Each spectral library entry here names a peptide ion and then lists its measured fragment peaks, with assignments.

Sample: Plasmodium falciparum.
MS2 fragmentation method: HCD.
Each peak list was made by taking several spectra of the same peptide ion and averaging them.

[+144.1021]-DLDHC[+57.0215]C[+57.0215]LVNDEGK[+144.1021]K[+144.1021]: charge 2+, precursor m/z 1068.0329
1. 130.85 = 8
2. 145.11 = 16 whole tag
3. 145.11 = 9
4. 178.32 = 8
5. 260.14 = 14 b1
6. 291.21 = 33 y1
7. 291.22 = 8
8. 349.74 = 8
9. 373.22 = 14 b2
10. 444.58 = 14
11. 444.62 = 40
12. 468.44 = 8
13. 475.32 = 8
14. 488.25 = 100 b3
15. 597.31 = 27 a4
16. 620.43 = 37 y3
17. 625.30 = 40 b4
18. 642.98 = 9
19. 694.32 = 10
20. 731.47 = 11 y4-H2O
21. 749.47 = 51 y4
22. 755.88 = 12 y10 2+
23. 757.34 = 16 a5
24. 785.33 = 15 b5
25. 789.52 = 9
26. 824.41 = 60 y11 2+
27. 854.36 = 10
28. 864.50 = 26 y5
29. 882.43 = 11
30. 903.82 = 8
31. 917.37 = 11 a6
32. 932.44 = 8
33. 938.47 = 32 y13 2+
34. 938.97 = 40 y13 2+ iso1
35. 945.37 = 12 b6
36. 961.51 = 11 y6-NH3
37. 978.54 = 57 y6
38. 995.98 = 17
39. 1013.52 = 12
40. 1014.03 = 9
41. 1030.46 = 15 a7
42. 1031.45 = 12 a7 iso1
43. 1051.02 = 8
44. 1058.45 = 25 b7
45. 1059.03 = 18 p-H2O 2+
46. 1059.53 = 41 p-H2O 2+ iso1
47. 1077.61 = 42 y7
48. 1157.52 = 32 b8
49. 1190.70 = 29 y8
50. 1299.51 = 9
51. 1333.70 = 10 y9-NH3
52. 1350.73 = 26 y9
53. 1386.59 = 16 b10
54. 1420.39 = 8
55. 1469.66 = 16
56. 1510.76 = 30 y10
57. 1591.09 = 9
58. 1624.22 = 10
59. 1647.82 = 18 y11
60. 1900.94 = 15
61. 1977.81 = 9
62. 1990.97 = 9
63. 1991.51 = 19
64. 1995.82 = 17
P(correct): 0.99

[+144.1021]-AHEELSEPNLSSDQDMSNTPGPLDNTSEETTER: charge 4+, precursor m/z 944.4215
1. 101.07 = 15 immonium Q
2. 102.06 = 18 immonium E
3. 110.07 = 39 immonium H
4. 127.09 = 15 internal PG-CO
5. 129.10 = 19
6. 133.06 = 16
7. 136.08 = 64
8. 145.11 = 32 whole tag
9. 147.11 = 15
10. 155.08 = 21 internal PG
11. 156.08 = 13
12. 175.12 = 36 y1
13. 183.15 = 27
14. 184.07 = 18 internal SN-H2O
15. 199.07 = 13 internal SE-H2O
16. 200.14 = 16 internal NL-CO
17. 201.12 = 17 internal LS
18. 202.08 = 20 internal SN
19. 212.07 = 25
20. 212.10 = 48 internal PN
21. 213.09 = 18
22. 216.10 = 25 internal NT
23. 217.08 = 13 internal SE
24. 226.08 = 15
25. 226.12 = 14
26. 228.14 = 20 internal NL
27. 228.18 = 15
28. 229.09 = 45
29. 230.08 = 31 internal DN
30. 244.09 = 30 internal DQ
31. 291.22 = 100
32. 306.15 = 17 b4 2+
33. 325.19 = 16 internal PNL
34. 326.17 = 19 internal PLD
35. 337.23 = 13
36. 353.21 = 21 b2
37. 362.69 = 13 b5 2+
38. 397.20 = 17 b6-H2O 2+
39. 404.30 = 16
40. 405.21 = 13 y3
41. 405.26 = 27
42. 461.73 = 14 b7-H2O 2+
43. 480.25 = 25 internal PGPLD
44. 482.25 = 31 b3
45. 506.26 = 25 y4
46. 576.28 = 17 b9 2+
47. 611.29 = 70 b4
48. 635.30 = 23 y5
49. 696.32 = 14 y12 2+
50. 724.38 = 53 b5
51. 764.35 = 28 y6
52. 773.36 = 28 y14 2+
53. 793.40 = 30 b6-H2O
54. 811.41 = 19 b6
55. 851.38 = 47 y7
56. 908.41 = 14
57. 922.45 = 42 b7-H2O
58. 940.46 = 56 b7
59. 952.43 = 23 y8
60. 1049.45 = 14 y9-NH3
61. 1066.47 = 33 y9
62. 1164.47 = 13 y10-NH3
63. 1181.50 = 29 y10
64. 1545.71 = 20 y14
P(correct): 0.99